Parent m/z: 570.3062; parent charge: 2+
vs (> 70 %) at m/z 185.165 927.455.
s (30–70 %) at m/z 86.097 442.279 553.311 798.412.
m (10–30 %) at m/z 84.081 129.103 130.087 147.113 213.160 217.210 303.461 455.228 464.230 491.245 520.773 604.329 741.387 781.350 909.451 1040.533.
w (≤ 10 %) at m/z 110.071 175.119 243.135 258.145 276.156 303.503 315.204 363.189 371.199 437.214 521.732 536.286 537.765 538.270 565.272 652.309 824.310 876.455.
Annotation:
- 147.113: y1 +K
- 276.156: y2 +E
- 363.189: y3 +S
- 491.245: y4 +Q
- 604.329: y5 +L
- 741.387: y6 +H
- 371.199: y6^2
- 798.412: y7 +G
- 927.455: y8 +E
- 464.230: y8^2
- 1040.533: y9 +I
- 520.773: y9^2
- 213.160: b2 +VI
- 536.286: b5 +EGH
- 129.103: y1-H2O
- 130.087: y1-NH3
- 258.145: y2-H2O
- 909.451: y8-H2O
- 455.228: y8-H2O^2
- 185.165: a2
- 243.135: IE internal
- 437.214: IEGH internal
- 84.081: Imm-K-NH3
- 86.097: Imm-L/I
- 110.071: Imm-H
Best hit: VIEGHLQSEK
Conf.: confident
PTMs: none
Mass error: -0.3 ppm
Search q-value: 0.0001
Order not fixed by the main ion series: none

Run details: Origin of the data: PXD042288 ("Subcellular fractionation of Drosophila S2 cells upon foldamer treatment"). Species of origin: Drosophila melanogaster. The sample: material: cultured cells; medium: Schneider's Drosophila medium; time: 48 h. Proteins were digested with trypsin. MS instrument: Q Exactive HF | fragmentation: HCD.